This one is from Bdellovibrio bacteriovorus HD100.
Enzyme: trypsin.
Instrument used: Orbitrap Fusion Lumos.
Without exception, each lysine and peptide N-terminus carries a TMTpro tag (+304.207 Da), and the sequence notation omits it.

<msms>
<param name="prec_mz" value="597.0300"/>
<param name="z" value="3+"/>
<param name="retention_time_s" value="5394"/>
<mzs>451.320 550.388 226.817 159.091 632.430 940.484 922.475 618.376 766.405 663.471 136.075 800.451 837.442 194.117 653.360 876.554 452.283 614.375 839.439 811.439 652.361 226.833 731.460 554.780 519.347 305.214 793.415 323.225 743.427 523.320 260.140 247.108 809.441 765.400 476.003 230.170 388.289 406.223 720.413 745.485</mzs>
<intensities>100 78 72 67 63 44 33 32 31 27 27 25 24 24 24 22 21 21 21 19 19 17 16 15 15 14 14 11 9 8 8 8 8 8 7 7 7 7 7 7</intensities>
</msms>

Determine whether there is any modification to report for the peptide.
Modifications to report: none.

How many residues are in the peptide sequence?
Peptide length = 10 residues.

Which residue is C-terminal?
K = lysine.

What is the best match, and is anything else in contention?
ITLPFLGEYK
Match confidence: 0.99

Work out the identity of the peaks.
136.075 (Imm-Y) | 305.214 (intact tag) | 451.320 (y(1)+) | 519.347 (b(2)+) | 632.430 (b(3)+) | 743.427 (y(3)+) | 800.451 (y(4)+) | 876.554 (b(5)+)

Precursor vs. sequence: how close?
Compared with the calculated m/z (597.0300), the error amounts to 0.0 ppm.

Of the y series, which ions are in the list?
y1, y3 and y4.

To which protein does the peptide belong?
Efflux pump component MtrF (mtrF, Q6MHA6), residues 236 to 245.